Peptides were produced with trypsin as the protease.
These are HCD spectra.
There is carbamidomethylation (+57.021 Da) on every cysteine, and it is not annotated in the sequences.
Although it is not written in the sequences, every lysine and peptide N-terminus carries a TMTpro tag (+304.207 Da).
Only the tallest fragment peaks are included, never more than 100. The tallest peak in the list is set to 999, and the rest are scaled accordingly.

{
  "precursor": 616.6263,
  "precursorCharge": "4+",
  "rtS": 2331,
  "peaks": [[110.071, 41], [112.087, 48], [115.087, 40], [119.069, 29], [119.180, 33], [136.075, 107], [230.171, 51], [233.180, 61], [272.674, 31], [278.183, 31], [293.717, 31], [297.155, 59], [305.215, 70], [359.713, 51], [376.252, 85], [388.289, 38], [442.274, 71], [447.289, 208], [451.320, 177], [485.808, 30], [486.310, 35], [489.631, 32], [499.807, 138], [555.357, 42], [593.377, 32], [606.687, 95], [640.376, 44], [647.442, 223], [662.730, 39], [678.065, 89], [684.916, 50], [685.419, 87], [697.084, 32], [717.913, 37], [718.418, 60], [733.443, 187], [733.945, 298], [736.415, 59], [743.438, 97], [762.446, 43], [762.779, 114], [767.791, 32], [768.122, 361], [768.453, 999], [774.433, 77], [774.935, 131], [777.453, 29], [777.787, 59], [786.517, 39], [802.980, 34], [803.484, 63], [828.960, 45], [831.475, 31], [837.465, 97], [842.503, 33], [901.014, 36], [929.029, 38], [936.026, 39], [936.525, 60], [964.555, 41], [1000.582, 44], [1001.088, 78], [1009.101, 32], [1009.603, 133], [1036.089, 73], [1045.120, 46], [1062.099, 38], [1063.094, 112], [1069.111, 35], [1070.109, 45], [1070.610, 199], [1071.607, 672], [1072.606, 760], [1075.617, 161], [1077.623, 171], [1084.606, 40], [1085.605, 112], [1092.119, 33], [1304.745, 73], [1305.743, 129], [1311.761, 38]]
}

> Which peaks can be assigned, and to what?
y1 +K = 451.320; y3 +PV = 647.442; y10^2 = 684.916; y11^2 +P = 733.443; y16^2 = 1009.101; b1 +A = 376.252; b2 +A = 447.289; b5 +PAQ = 743.438; b6 +V = 842.503; b7^2 +R = 499.807; b10^2 +PPS = 640.376; b13^2 +PGN = 774.433; y4-NH3 = 786.517; y12-NH3^2 = 802.980; y16-NH3^2 = 1000.582; immonium R-NH3 = 112.087; whole tag = 305.215; y11^2 iso1 = 733.945; b13^2 iso1 = 774.935; y12-NH3^2 iso1 = 803.484; y16-NH3^2 iso1 = 1001.088

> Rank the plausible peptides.
AAPAQVRPPSPGNIRPVK - secure

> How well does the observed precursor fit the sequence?
The theoretical m/z is 616.6255, which gives an error of +1.2 ppm.

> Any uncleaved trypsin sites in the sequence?
No site was missed.

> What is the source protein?
Ensconsin (MAP7, Q14244), residues 356 to 373.

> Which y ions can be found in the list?
y1, y3, y10, y11 and y16.